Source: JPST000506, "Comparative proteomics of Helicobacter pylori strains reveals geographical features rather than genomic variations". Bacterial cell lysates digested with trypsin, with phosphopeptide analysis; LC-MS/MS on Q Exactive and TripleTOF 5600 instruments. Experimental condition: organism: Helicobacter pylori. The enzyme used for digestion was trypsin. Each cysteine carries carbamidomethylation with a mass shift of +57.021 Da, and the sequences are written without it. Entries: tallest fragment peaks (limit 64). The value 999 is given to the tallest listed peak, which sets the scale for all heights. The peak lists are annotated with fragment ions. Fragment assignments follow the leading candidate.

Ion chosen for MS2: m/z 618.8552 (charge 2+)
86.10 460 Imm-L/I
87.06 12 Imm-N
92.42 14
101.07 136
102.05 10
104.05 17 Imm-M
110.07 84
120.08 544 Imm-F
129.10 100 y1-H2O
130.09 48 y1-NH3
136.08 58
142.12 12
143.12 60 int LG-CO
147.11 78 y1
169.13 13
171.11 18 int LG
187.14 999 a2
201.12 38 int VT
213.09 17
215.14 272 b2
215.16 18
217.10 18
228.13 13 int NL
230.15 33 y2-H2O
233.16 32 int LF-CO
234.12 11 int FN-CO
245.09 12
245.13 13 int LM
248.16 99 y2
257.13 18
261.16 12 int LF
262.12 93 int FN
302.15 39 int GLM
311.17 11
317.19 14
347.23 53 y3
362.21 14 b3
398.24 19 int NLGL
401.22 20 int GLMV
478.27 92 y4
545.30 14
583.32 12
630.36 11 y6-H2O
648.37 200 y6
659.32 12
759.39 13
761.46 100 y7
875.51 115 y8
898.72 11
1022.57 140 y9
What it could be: {"TLFNLGLMVTK": 0.99}
Modifications: none
Formula: C57H97N13O15S
Calculated monoisotopic mass: 1235.6948 Da
Error: +0.9 ppm
Taxon: Helicobacter pylori
Observed mass: 1235.696 Da
Order not fixed by the main ion series: T1-L2, G6-L7